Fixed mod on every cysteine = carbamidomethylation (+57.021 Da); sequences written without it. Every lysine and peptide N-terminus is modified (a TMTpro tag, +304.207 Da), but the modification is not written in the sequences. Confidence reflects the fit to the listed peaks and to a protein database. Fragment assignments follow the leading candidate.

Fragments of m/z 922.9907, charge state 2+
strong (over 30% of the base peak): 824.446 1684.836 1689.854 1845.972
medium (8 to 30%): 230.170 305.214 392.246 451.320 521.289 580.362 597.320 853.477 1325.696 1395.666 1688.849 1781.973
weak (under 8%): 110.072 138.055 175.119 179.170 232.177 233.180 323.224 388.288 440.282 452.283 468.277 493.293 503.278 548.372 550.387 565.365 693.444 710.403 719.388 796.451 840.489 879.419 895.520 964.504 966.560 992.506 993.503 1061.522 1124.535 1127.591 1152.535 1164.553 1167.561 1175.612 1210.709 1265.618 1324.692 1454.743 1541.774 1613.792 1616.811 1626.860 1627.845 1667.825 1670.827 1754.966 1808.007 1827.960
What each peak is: 521.289 b2; 451.320 y1; 305.214 intact tag; 580.362 y2; 853.477 y4; 392.246 b1; 1152.535 b7; 493.293 a2; 879.419 b5; 693.444 y3; 966.560 y5; 1265.618 b8; 719.388 b4; 992.506 b6; 1124.535 a7; 964.504 a6; 503.278 b2-H2O; 1324.692 y8
Match: SEPTCLCIEK
Estimated confidence: confident
Other candidates: none in contention
PTMs: only the fixed ones; Bonds covered: 8 of 9; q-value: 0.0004; Organism: Python bivittatus; Residues the ladder does not order: P3-T4

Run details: The sample was sourced from Python bivittatus. Sample conditions: material: heart ventricle tissue; mixed: pooled feeding timepoints (TMT multiplex). Digestion protease: trypsin. The peptides were measured on Q Exactive HF-X. Note that fragments of known charge are reported as if singly charged.